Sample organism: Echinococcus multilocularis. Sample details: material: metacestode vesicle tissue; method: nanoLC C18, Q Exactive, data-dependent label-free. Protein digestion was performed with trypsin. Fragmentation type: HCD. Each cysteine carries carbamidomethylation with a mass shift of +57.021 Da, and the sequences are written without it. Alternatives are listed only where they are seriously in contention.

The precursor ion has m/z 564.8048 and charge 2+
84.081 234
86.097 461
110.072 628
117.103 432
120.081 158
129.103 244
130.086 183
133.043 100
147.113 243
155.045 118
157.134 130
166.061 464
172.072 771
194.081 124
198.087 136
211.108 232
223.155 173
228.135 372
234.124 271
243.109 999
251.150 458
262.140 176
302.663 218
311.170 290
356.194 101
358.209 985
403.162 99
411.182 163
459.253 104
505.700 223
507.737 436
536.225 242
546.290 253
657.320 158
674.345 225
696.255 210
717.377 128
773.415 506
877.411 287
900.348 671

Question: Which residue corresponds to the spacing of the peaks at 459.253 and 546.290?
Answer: Observed difference: 87.037. Matching residue: serine (S). Residue mass: 87.032.

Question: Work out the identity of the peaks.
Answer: 147.11 y1 +K, 358.21 y4 +PGG, 459.25 y5 +T, 546.29 y6 +S, 674.35 y7 +Q, 773.42 y8 +V, 172.07 b2 +GN, 243.11 b3 +A, 356.19 b4 +I, 129.10 y1-H2O, 130.09 y1-NH3, 657.32 y7-NH3, 155.05 b2-NH3, 228.14 int. VQ, 84.08 imm(K-NH3), 86.10 imm(L/I)

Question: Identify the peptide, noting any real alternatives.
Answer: GNAIVQSTPGGK
Probability: 99%

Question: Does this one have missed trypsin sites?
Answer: No.

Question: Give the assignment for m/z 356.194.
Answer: The ion b4 gives the peak at m/z 356.194; it corresponds to the first 4 residues (GNAI), charge 1+.